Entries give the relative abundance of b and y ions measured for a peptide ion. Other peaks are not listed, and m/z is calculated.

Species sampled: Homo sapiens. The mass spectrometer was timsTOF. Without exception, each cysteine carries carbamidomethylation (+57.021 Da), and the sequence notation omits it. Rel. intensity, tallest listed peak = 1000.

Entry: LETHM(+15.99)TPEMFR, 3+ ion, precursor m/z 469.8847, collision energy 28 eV
453.228 <1000> "y3";
679.323 <551> "y5";
729.324 <461> "b6";
241.124 <406> "b4²⁺";
780.371 <402> "y6";
647.781 <375> "y10²⁺";
532.736 <332> "y8²⁺";
583.260 <285> "y9²⁺";
628.276 <254> "b5";
481.241 <246> "b4";
582.270 <238> "y4";
955.419 <191> "b8";
927.406 <35> "y7"

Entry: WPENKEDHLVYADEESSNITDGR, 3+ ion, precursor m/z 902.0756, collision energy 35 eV
903.419 <1000> "y16²⁺";
1259.570 <771> "y22²⁺";
849.406 <671> "y8";
728.813 <628> "y13²⁺";
799.368 <593> "b13²⁺";
624.804 <493> "b10²⁺";
1129.006 <471> "b19²⁺";
706.336 <436> "b11²⁺";
762.374 <421> "y7";
675.342 <250> "y6";
978.449 <71> "y9";
1072.464 <71> "b18²⁺"

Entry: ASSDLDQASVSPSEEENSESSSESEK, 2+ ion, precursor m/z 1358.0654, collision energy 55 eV
666.294 <1000> "y6";
589.246 <774> "b6";
1083.444 <594> "y10";
974.443 <564> "b10";
875.374 <474> "b9";
1470.571 <414> "y13";
753.326 <391> "y7";
717.305 <368> "b7";
1061.475 <361> "b11";
579.262 <301> "y5";
1654.656 <263> "y15"

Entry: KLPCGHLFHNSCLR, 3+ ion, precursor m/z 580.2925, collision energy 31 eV
749.346 <1000> "y12²⁺";
786.368 <963> "y6";
620.804 <693> "y10²⁺";
700.819 <687> "y11²⁺";
805.888 <675> "y13²⁺";
806.434 <650> "b7";
649.309 <613> "y5";
288.203 <509> "y2";
535.266 <331> "y4";
933.436 <276> "y7";
1046.520 <196> "y8"